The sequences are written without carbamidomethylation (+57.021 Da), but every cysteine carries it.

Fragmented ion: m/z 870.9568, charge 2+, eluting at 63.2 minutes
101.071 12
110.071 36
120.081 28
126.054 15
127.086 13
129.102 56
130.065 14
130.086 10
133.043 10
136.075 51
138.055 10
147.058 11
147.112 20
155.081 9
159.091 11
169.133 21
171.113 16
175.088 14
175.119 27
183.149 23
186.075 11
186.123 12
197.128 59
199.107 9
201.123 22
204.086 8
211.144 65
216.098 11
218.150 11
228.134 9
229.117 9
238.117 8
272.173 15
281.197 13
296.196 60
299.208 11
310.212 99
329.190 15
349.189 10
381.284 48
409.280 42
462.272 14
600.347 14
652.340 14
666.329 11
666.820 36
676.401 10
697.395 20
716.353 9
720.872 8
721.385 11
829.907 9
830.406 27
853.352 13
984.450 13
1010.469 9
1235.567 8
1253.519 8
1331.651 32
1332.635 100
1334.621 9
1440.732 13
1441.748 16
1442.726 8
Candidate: LPVVPGEEEN(deam)TILMAK - 99%
Formula: C77H129N17O26S
Share of listed intensity explained: 47%
Neutral mass: 1739.899 Da
Stretches of unproven order: L1-P2, G6-N10, T11-I12
What each peak is:
147.112  y1 +K
218.150  y2 +A
349.189  y3 +M
462.272  y4 +L
676.401  y6 +TI
1235.567  y11
1332.635  y12 +P
666.820  y12(2+)
716.353  y13(2+) +V
211.144  b2 +LP
310.212  b3 +V
409.280  b4 +V
129.102  y1-H2O
130.086  y1-NH3
201.123  y2-NH3
183.149  a2
381.284  a4
296.196  internal-PVV

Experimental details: Taxonomy: Homo sapiens. Conditions of this sample: material: ejaculated spermatozoa. For digestion, trypsin was used. Fragmentation mode: HCD.